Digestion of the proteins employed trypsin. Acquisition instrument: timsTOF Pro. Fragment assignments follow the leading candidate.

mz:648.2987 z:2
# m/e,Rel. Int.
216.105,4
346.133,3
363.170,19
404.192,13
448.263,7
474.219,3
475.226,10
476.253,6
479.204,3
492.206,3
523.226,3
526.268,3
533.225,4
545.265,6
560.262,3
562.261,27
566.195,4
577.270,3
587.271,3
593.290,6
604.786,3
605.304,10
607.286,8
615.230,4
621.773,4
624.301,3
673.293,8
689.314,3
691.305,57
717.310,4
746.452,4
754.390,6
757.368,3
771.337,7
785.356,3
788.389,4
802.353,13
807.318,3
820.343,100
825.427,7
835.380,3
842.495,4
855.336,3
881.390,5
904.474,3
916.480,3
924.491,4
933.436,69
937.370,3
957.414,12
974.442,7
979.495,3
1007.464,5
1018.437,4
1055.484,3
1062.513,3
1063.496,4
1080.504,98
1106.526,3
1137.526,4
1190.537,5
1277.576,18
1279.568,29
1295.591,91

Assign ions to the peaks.
b3 = 363.170; y4 = 404.192; y5 = 475.226; b4 = 476.253; y6 = 562.261; y11++ = 604.786; b5 = 605.304; y7-H2O = 673.293; y7 = 691.305; b6-NH3 = 717.310; y8 = 820.343; y9 = 933.436; y10 = 1080.504; y11-H2O = 1190.537; precursor = 1295.591

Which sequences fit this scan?
SQFLEESAGGDR
Match probability: 0.99

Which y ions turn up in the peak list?
y4, y5, y6, y7, y8, y9, y10 and y11.

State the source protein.
H-or Na-translocating F-type (AM587_10006155, A0A0W8C574), residues 174 to 185 (shared; other genes: 2).

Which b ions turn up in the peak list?
b3, b4 and b5.

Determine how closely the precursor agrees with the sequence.
The computed m/z is 648.2968; the error is therefore +3.0 ppm.